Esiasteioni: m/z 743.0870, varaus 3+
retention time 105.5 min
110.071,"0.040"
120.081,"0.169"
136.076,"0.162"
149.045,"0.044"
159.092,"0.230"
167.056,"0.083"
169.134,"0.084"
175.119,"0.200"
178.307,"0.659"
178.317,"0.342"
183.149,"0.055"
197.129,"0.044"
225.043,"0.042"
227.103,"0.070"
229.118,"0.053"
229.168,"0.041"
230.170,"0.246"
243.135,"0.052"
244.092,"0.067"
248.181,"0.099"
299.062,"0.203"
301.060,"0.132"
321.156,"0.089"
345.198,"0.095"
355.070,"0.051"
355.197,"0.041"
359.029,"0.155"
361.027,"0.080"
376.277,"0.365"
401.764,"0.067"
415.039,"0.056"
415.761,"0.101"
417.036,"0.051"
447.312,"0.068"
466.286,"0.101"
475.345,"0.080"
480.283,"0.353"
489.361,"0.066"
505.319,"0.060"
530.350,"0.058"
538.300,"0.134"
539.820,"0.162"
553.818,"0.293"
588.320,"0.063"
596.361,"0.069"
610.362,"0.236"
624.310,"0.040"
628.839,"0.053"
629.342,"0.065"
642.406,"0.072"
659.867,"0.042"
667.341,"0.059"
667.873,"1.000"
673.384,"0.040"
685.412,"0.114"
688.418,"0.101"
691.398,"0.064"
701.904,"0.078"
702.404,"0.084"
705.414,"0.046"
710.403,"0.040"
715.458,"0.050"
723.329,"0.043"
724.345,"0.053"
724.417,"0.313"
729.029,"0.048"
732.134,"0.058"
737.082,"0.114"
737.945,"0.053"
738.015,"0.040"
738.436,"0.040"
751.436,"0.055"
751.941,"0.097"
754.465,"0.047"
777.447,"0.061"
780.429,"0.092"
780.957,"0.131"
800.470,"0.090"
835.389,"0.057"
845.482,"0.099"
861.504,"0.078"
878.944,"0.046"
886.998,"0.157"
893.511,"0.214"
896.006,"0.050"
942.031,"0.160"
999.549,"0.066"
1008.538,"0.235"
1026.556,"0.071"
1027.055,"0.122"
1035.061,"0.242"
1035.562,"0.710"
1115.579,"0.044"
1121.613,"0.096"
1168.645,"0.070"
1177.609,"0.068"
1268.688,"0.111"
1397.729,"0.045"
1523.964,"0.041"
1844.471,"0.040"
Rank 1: (+229.16)-DK(+229.16)QEFIDIIETVYR [99%]
Calculated monoisotopic mass: 2226.2302 Da; Backbone bonds with an ion: 11 of 13; Protein match: Thioredoxin-like protein YLS8 (YLS8, Q9FE62); Protein positions: 108-121; Species: Arabidopsis thaliana; Residues the ladder does not order: K2-Q3, V12-Y13
Ion assignments: 667.87 -> b(7)++; 480.28 -> b(4)++; 724.42 -> b(8)++; 553.82 -> b(5)++; 230.17 -> whole tag; 610.36 -> b(6)++; 1008.54 -> y(8)+; 893.51 -> y(7)+; 175.12 -> y(1)+; 120.08 -> imm. F; 136.08 -> imm. Y; 942.03 -> y(13)++; 887.00 -> b(11)-H2O++; 538.30 -> y(4)+; 780.96 -> b(9)++; 737.08 -> parent-H2O+++; 1268.69 -> y(10)+; 415.76 -> b(3)++; 845.48 -> b(10)++; 1121.61 -> y(9)+; 345.20 -> b(1)+; 780.43 -> y(6)+; 321.16 -> y(2)-NH3+; 667.34 -> y(5)+; 896.01 -> b(11)++; 1397.73 -> y(11)+

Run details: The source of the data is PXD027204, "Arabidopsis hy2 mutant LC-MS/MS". The sample originates from Arabidopsis thaliana. Digestion of the proteins employed trypsin. The instrument was Orbitrap Fusion Lumos, and the fragmentation method was HCD.